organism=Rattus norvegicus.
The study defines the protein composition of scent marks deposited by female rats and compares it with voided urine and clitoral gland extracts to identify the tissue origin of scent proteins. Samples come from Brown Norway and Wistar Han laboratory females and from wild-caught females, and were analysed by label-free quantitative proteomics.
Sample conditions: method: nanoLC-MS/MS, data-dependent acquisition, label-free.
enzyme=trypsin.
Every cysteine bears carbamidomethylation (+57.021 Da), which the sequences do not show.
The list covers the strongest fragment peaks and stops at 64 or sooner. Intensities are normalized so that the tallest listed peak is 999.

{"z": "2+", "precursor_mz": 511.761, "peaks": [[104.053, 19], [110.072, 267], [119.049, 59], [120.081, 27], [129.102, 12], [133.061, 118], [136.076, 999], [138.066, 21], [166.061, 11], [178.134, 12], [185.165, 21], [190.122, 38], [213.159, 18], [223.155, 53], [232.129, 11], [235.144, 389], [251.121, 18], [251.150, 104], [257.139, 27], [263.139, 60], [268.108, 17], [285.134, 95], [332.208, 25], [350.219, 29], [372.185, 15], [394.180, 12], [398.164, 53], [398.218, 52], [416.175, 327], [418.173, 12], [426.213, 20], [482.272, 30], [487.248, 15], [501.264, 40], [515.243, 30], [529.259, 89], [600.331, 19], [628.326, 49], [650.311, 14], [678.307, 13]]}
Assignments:
133.061,y1
232.129,y2
482.272,y4
263.139,b2
394.180,b3
678.307,b5
372.185,y6-NH3++
235.144,a2
650.311,a5
185.165,int LV-CO
213.159,int LV
223.155,int HL-CO
251.150,int HL
257.139,int FH-CO
285.134,int FH
350.219,int HLV
398.218,int FHL
416.175,int MFH
515.243,int VMFH
529.259,int MFHL
104.053,Imm-M
110.072,Imm-H
120.081,Imm-F
136.076,Imm-Y
Ranking:
1) YVMFHLVN	75%
2) anything else	25%
Observed mass: 1021.507 Da